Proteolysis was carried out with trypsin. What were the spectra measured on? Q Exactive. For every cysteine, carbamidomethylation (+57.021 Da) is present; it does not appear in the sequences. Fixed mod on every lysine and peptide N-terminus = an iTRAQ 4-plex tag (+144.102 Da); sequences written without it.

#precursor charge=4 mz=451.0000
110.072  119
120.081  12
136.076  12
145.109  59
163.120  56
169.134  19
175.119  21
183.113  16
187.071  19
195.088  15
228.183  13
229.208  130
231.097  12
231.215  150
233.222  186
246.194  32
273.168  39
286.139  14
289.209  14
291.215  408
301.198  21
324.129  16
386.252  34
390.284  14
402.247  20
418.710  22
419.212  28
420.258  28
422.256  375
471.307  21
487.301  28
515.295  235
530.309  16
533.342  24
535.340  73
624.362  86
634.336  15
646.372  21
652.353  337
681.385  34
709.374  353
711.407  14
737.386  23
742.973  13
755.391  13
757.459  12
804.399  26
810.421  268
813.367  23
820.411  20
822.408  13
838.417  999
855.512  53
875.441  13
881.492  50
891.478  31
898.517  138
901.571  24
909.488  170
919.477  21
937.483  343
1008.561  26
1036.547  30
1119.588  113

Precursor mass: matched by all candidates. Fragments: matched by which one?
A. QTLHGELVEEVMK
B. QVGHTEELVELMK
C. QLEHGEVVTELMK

QLEHGEVVTELMK (C).

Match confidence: almost certain
Fragment matches:
110.072,imm. H
145.109,cleaved tag
187.071,int. GE
195.088,int. HG
231.097,int. TE
273.168,b1
286.139,int. GEV
291.215,y1
324.129,int. EHG
386.252,b2
422.256,y2
487.301,a3
515.295,b3
535.340,y3
624.362,a4
646.372,y4-H2O
652.353,b4
681.385,a5
709.374,b5
810.421,a6
820.411,b6-H2O
838.417,b6
909.488,a7
919.477,b7-H2O
937.483,b7
1008.561,a8
1036.547,b8
1119.588,b9-H2O